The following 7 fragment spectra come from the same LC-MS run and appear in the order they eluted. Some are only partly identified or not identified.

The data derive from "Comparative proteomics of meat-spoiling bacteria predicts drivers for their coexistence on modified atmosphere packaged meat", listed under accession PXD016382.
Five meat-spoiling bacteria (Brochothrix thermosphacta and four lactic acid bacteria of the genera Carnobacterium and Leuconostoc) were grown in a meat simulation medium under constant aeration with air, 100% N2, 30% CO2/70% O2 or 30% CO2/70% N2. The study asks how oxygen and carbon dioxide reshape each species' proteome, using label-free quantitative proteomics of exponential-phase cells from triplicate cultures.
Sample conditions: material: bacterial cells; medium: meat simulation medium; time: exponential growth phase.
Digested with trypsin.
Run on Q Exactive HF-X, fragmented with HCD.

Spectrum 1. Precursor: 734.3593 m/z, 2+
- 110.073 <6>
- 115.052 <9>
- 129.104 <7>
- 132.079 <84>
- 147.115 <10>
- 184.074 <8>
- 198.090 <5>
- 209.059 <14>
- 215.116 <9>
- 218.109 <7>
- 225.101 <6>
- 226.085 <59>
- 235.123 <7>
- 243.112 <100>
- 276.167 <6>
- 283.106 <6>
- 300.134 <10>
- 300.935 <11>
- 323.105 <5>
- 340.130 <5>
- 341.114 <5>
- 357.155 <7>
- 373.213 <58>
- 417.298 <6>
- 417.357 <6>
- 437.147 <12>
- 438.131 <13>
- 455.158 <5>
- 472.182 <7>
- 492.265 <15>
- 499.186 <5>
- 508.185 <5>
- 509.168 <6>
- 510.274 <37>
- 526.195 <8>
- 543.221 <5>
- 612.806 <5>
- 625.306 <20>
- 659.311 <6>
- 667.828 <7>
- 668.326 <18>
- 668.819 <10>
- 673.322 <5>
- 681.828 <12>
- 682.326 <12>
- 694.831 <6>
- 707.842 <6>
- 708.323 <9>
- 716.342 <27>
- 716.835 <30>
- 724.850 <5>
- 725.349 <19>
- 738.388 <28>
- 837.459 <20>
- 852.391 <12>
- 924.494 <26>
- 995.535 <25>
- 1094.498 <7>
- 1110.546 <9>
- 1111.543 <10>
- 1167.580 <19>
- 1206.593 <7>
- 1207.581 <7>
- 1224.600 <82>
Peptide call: NQGGDASVIDHPEK isolated at M+1, 99%
Mods: none | Calculated monoisotopic mass: 1465.6797 Da
Labelled peaks:
110.07 Imm-H
115.05 GG internal
129.10 y(1)-H2O
147.12 y(1)
215.12 a(2)
225.10 b(2)-H2O
226.09 b(2)-NH3
235.12 HP internal
243.11 b(2)
283.11 b(3)-NH3
300.13 b(3)
340.13 b(4)-NH3
357.16 b(4)
373.21 y(3)
455.16 b(5)-NH3
472.18 b(5)
492.27 y(4)-H2O
510.27 y(4)
526.20 b(6)-NH3
543.22 b(6)
612.81 y(12)^2
625.31 y(5)
667.83 y(13)-H2O^2
668.33 y(13)-NH3^2
724.85 parent-H2O^2
725.35 parent-NH3^2
738.39 y(6)
837.46 y(7)
924.49 y(8)
995.54 y(9)
1094.50 b(11)
1110.55 y(10)
1111.54 y(10) iso1
1167.58 y(11)
1206.59 y(12)-H2O
1207.58 y(12)-NH3
1224.60 y(12)

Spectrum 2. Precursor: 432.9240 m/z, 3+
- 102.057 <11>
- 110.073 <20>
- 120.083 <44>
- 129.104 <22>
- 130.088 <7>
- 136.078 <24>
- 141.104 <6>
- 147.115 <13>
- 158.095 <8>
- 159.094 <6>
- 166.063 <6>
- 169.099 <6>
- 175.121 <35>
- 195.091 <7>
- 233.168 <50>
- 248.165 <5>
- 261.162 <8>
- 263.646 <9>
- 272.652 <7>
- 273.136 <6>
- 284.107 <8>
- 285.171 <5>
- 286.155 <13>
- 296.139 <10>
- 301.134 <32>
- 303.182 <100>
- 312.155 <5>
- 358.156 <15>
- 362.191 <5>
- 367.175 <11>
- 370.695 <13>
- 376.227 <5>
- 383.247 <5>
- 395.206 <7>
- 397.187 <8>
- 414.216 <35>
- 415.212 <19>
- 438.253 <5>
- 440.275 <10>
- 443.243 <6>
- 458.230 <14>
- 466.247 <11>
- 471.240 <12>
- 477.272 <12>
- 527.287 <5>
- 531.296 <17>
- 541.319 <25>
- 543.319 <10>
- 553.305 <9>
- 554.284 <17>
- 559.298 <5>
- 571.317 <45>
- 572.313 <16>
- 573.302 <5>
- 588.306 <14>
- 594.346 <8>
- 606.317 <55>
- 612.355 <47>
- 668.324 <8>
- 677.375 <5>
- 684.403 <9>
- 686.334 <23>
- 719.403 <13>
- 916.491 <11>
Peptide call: KAEELIATGHVK isolated at M+1, 99%
Mods: none | Calculated monoisotopic mass: 1294.7245 Da
Labelled peaks:
102.06 Imm-E
110.07 Imm-H
129.10 y(1)-H2O
130.09 y(1)-NH3
147.12 y(1)
296.14 TGH internal
312.16 b(3)-NH3
367.18 ATGH internal
383.25 y(3)
395.21 TGHV internal
458.23 b(4)
541.32 y(5)
543.32 a(5)
553.31 b(5)-H2O
554.28 b(5)-NH3
571.32 b(5)
594.35 y(6)-H2O
612.36 y(6)
684.40 b(6)

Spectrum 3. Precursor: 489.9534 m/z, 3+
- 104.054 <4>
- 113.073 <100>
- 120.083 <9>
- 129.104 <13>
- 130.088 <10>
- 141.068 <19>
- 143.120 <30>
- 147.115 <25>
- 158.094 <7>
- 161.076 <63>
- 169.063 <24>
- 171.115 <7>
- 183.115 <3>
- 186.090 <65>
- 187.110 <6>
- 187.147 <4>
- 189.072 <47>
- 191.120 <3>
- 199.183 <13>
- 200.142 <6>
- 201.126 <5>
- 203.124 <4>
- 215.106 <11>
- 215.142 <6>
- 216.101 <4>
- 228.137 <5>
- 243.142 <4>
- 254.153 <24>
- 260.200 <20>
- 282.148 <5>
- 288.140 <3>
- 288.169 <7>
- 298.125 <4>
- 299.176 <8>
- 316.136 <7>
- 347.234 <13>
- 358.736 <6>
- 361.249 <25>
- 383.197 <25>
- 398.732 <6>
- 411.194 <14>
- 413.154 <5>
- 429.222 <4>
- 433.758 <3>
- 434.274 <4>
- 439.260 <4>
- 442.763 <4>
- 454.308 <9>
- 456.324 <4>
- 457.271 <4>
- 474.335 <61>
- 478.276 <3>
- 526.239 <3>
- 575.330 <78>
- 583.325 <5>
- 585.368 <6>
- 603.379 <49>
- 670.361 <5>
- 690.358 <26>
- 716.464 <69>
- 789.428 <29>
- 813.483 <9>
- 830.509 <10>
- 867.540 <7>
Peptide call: LIGIEGTLSPTTHK isolated at M+1, 35% or other, 65%
Labelled peaks:
130.09 y(1)-NH3
147.12 y(1)
199.18 a(2)
583.33 y(5)
670.36 y(6)

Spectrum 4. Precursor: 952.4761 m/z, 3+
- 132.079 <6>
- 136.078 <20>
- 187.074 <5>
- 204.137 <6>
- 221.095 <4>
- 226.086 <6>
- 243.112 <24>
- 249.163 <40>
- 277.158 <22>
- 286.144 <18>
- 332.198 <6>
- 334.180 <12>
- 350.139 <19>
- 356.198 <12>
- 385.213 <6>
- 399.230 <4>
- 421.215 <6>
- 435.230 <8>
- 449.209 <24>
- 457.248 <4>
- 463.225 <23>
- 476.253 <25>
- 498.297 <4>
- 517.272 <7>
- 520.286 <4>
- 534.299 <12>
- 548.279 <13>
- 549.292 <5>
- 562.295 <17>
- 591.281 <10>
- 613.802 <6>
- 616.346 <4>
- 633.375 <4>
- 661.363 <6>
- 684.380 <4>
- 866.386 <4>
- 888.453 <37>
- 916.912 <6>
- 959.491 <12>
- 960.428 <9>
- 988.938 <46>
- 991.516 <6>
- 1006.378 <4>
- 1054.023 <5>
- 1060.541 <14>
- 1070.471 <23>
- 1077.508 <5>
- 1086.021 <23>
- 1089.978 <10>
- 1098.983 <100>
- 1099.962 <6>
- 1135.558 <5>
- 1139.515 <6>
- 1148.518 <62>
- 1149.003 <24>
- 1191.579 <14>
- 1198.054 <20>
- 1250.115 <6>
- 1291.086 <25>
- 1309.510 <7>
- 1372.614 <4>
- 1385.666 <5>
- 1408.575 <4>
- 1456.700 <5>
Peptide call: NQLTQVPAGNHEEAM[+15.9949]QVSNQISDSLK isolated at M+1, 90%
Mods: oxidation on M15 | Calculated monoisotopic mass: 2853.3563 Da
Labelled peaks:
226.09 b(2)-NH3
243.11 b(2)
356.20 b(3)
457.25 b(4)
549.29 y(5)
684.38 b(6)
991.52 y(9)
1054.02 y(20)-CH4SO^2
1077.51 y(20)-NH3^2
1086.02 y(20)^2
1135.56 y(21)^2
1250.12 y(23)^2

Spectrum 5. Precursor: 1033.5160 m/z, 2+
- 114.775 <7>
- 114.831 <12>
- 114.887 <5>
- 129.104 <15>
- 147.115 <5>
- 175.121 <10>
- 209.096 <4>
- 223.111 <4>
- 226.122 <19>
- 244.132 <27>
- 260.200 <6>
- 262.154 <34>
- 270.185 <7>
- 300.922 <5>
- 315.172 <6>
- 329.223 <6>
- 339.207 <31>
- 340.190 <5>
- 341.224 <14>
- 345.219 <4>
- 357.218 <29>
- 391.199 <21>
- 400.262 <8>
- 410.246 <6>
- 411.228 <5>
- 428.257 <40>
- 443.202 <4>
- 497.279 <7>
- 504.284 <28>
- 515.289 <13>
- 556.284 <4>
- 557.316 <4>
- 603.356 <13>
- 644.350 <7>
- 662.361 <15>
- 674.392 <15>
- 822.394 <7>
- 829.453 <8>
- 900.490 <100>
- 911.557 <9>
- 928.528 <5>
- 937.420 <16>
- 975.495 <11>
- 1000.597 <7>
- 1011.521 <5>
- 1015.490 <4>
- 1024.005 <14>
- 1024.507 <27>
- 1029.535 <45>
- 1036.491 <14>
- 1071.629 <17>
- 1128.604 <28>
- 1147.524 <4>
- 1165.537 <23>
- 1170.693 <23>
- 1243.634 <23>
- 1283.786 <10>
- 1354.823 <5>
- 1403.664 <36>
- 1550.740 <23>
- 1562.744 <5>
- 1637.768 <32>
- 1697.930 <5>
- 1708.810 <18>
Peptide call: DKLASFC[+57.0215]DVEPEAVIESR isolated at M+1, 99%
Mods: carbamidomethylation on C7 | Calculated monoisotopic mass: 2063.9834 Da
Labelled peaks:
175.12 y(1)
226.12 b(2)-H2O
244.13 b(2)
262.15 y(2)
329.22 a(3)
339.21 b(3)-H2O
340.19 b(3)-NH3
357.22 b(3)
391.20 y(3)
400.26 a(4)
410.25 b(4)-H2O
411.23 b(4)-NH3
428.26 b(4)
497.28 b(5)-H2O
504.28 y(4)
515.29 b(5)
603.36 y(5)
644.35 b(6)-H2O
662.36 b(6)
674.39 y(6)
822.39 b(7)
900.49 y(8)
937.42 b(8)
975.50 y(17)^2
1011.52 y(9)-H2O
1024.01 parent-H2O^2
1024.51 parent-NH3^2
1029.54 y(9)
1036.49 b(9)
1128.60 y(10)
1147.52 b(10)-H2O
1165.54 b(10)
1243.63 y(11)
1403.66 y(12)
1550.74 y(13)
1637.77 y(14)
1708.81 y(15)

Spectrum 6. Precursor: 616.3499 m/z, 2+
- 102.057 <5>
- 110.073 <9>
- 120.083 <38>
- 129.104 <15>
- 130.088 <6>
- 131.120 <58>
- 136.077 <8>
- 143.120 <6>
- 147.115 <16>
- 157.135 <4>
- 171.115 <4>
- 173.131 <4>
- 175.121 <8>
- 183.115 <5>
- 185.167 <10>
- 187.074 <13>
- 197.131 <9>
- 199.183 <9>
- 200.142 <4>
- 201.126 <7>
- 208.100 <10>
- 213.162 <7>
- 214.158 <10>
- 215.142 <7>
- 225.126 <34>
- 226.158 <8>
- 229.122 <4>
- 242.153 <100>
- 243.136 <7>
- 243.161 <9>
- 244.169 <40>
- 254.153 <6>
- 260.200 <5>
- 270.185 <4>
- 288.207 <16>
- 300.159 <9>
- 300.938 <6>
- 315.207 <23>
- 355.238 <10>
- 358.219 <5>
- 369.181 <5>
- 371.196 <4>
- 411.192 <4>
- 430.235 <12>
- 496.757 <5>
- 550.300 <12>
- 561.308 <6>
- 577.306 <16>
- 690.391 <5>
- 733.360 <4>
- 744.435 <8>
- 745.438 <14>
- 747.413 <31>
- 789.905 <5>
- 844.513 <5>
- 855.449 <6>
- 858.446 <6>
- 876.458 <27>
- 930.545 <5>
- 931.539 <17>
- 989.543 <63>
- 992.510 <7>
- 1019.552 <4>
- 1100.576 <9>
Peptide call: LQLEGLFDAPK isolated at M+1, 99%
Mods: none | Calculated monoisotopic mass: 1229.6656 Da
Labelled peaks:
102.06 Imm-E
120.08 Imm-F
129.10 y(1)-H2O
130.09 y(1)-NH3
143.12 GL-CO internal
147.12 y(1)
171.12 GL internal
187.07 EG internal
214.16 a(2)
215.14 LE-CO internal
225.13 b(2)-NH3
226.16 y(2)-H2O
242.15 b(2)
243.14 LE internal
244.17 y(2)
300.16 LEG internal
315.21 y(3)
355.24 b(3)
371.20 QLE internal
430.24 y(4)
550.30 y(10)-H2O^2
577.31 y(5)
690.39 y(6)
747.41 y(7)
858.45 y(8)-H2O
876.46 y(8)
989.54 y(9)
1100.58 y(10)-NH3

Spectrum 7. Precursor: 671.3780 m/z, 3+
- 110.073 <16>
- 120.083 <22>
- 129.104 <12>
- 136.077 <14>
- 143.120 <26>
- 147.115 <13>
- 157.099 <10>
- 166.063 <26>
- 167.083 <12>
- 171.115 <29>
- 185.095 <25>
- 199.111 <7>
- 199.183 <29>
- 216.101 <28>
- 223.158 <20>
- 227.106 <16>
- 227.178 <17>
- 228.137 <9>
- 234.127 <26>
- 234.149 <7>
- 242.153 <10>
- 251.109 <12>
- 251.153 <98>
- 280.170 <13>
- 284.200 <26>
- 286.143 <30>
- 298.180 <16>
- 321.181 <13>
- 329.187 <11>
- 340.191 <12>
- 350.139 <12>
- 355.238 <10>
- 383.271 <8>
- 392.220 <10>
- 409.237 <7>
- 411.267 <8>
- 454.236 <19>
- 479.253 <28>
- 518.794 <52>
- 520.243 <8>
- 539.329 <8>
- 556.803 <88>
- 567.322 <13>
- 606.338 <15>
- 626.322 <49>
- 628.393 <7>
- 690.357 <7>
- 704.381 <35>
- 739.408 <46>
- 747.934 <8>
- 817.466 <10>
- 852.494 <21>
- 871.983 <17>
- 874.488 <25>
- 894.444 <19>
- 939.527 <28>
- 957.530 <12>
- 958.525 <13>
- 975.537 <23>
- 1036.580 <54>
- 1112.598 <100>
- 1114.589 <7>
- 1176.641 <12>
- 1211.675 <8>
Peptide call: LHPELNLGTPSILFSASSK isolated at M+1, 99%
Mods: none | Calculated monoisotopic mass: 2010.0786 Da
Labelled peaks:
110.07 Imm-H
120.08 Imm-F
129.10 y(1)-H2O
143.12 LG-CO internal
147.12 y(1)
157.10 PS-CO internal
167.08 PS-H2O internal
171.12 LG internal
185.10 PS internal
199.11 TP internal
199.18 IL-CO internal
223.16 a(2)
227.11 PE internal
227.18 IL internal
228.14 LN internal
234.15 y(2)
251.15 b(2)
280.17 PSI-H2O internal
286.14 TPS internal
298.18 PSI internal
321.18 y(3)
340.19 PEL internal
392.22 y(4)
409.24 b(7)^2
411.27 PSIL internal
454.24 PELN internal
479.25 y(5)
518.79 y(10)^2
567.32 PELNL internal
626.32 y(6)
704.38 b(6)
739.41 y(7)
817.47 b(7)
852.49 y(8)
871.98 y(17)-H2O^2
874.49 b(8)
939.53 y(9)
957.53 b(9)-H2O
975.54 b(9)
1036.58 y(10)
1176.64 y(12)-H2O